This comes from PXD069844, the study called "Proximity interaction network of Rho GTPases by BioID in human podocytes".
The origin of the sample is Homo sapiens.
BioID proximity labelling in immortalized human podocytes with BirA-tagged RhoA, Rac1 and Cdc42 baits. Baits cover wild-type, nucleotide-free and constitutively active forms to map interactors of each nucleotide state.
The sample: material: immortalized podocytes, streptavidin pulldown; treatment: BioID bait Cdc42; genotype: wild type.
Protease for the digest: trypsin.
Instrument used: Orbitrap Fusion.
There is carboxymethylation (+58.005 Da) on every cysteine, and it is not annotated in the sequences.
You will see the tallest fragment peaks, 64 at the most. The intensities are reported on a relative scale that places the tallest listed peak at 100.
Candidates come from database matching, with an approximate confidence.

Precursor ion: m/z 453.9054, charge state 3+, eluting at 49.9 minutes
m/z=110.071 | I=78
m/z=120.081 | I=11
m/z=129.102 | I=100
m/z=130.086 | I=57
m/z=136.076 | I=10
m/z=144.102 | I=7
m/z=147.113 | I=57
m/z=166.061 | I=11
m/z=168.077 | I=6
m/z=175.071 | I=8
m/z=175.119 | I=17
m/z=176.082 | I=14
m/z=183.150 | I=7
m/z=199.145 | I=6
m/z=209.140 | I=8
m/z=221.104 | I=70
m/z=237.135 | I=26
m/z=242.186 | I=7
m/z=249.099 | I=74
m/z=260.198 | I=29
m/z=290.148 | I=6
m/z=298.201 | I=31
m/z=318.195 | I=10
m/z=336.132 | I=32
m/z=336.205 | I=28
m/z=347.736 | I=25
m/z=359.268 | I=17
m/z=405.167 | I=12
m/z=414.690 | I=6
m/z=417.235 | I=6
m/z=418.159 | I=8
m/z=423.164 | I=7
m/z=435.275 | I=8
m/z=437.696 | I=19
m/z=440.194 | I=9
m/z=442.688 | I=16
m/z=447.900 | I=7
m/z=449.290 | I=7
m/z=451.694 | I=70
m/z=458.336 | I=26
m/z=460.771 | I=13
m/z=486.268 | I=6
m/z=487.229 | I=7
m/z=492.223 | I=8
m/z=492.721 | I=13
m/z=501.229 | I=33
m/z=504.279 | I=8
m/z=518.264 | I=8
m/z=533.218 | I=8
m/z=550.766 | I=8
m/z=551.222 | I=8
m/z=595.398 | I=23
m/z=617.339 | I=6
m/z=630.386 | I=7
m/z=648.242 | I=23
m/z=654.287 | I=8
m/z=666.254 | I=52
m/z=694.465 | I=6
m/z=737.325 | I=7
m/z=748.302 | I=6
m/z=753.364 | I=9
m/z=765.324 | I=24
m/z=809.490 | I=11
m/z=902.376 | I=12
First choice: (pyro)-QHSSQDVHVVLK
Match confidence: firm, 99%
Close rivals: none in contention
Modified residues: cyclisation to pyroglutamate on the N-terminus; Molecular formula: C59H94N18O19; Monoisotopic mass: 1358.6943 Da; Precursor error: +0.1 ppm; Cleavages seen: 10 of 11; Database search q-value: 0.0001; Protein: NSFL1 cofactor p47 (NSFL1C, Q9UNZ2); Species: Homo sapiens; Order not shown by the fragments: Q1-H2
Fragment annotation:
110.071  immonium H
129.102  y_1-H2O
130.086  y_1-NH3
147.113  y_1
175.071  internal SS
199.145  internal VV
209.140  internal VH-CO
221.104  a_2
237.135  internal VH
242.186  y_2-H2O
249.099  b_2
260.198  y_2
298.201  y_5++
336.132  b_3
336.205  internal VHV
347.736  y_6++
359.268  y_3
418.159  internal SSQD
423.164  b_4
435.275  internal VHVV
440.194  internal HSSQ
442.688  b_8-H2O++
447.900  p-H2O+++
449.290  internal HVVL
451.694  b_8++
458.336  y_4
460.771  y_8-NH3++
492.223  b_9-H2O++
492.721  b_9-NH3++
501.229  b_9++
504.279  y_9-NH3++
533.218  b_5-H2O
550.766  b_10++
551.222  b_5
595.398  y_5
648.242  b_6-H2O
666.254  b_6
694.465  y_6
737.325  a_7
748.302  b_7-NH3
765.324  b_7
809.490  y_7
902.376  b_8